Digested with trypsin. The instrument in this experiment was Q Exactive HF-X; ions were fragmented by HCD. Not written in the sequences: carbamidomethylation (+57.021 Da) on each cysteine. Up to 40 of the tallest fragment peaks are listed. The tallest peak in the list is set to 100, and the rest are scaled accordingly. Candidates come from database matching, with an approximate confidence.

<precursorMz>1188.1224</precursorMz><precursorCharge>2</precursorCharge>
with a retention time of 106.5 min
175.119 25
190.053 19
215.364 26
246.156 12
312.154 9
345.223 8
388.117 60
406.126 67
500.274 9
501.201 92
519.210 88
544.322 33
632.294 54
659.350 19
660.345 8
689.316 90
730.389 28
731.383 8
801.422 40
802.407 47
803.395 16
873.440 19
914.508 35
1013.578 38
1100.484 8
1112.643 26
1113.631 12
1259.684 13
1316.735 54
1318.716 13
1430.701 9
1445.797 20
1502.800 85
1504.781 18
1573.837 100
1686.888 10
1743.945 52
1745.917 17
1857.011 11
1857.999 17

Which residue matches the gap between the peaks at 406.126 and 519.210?
Observed difference: 113.084. Matching residue: leucine or isoleucine (L/I). Residue mass: 113.084.

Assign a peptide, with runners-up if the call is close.
[Acetyl]-M[Oxidation]DTLLGIAGEGFVVLAADAQVAR
Chance of being right: 0.99

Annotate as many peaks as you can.
1573.837 -> y16 | 501.201 -> b4-H2O | 689.316 -> b6 | 519.210 -> b4 | 1502.800 -> y15 | 406.126 -> b3 | 388.117 -> b3-H2O | 1316.735 -> y13 | 632.294 -> b5 | 1743.945 -> y18 | 802.407 -> b7 | 801.422 -> y8 | 1013.578 -> y10 | 914.508 -> y9 | 544.322 -> y5 | 730.389 -> y7 | 1112.643 -> y11 | 175.119 -> y1 | 1445.797 -> y14 | 873.440 -> b8 | 659.350 -> y6 | 190.053 -> b1 | 1857.999 -> y19 13C | 246.156 -> y2 | 1857.011 -> y19 | 345.223 -> y3

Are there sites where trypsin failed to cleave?
No site was missed.

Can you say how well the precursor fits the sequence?
Expected m/z 1188.1174; deviation +4.2 ppm.